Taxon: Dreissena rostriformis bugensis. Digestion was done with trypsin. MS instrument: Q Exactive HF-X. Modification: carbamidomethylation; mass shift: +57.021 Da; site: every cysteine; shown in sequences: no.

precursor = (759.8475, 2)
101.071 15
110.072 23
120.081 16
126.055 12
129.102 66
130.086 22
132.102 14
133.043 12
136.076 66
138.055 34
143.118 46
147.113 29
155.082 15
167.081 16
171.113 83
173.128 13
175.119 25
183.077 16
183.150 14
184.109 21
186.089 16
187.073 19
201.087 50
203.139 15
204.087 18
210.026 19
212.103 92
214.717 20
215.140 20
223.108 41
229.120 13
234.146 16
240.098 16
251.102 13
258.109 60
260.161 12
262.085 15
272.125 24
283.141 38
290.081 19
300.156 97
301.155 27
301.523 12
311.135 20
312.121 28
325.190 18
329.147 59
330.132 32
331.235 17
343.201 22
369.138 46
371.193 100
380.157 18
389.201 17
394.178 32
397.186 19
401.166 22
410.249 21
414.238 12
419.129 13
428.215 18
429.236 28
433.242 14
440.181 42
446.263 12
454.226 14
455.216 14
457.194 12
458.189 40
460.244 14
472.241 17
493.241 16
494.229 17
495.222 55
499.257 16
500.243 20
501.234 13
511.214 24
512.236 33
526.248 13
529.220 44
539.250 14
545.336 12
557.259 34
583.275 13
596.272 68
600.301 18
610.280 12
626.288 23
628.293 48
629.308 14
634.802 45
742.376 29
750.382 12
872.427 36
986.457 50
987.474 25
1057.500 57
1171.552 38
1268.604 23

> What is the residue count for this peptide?
A total of 13 residues.

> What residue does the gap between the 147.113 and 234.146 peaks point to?
Gap: 87.033 | Match: serine (S) | Residue mass: 87.032

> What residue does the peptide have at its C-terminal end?
Residue: lysine (K).

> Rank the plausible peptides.
YSPNANLYTTCSK (prob. 99%)

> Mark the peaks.
  147.113 y1 +K
  234.146 y2 +S
  394.178 y3 +C
  495.222 y4 +T
  596.272 y5 +T
  872.427 y7 +LY
  986.457 y8 +N
  1057.500 y9 +A
  1171.552 y10 +N
  1268.604 y11 +P
  634.802 y11^2
  251.102 b2 +YS
  129.102 y1-H2O
  130.086 y1-NH3
  626.288 y11-NH3^2
  223.108 a2
  283.141 PNA internal
  397.186 PNAN internal
  133.043 immonium C(cam)
  136.076 immonium Y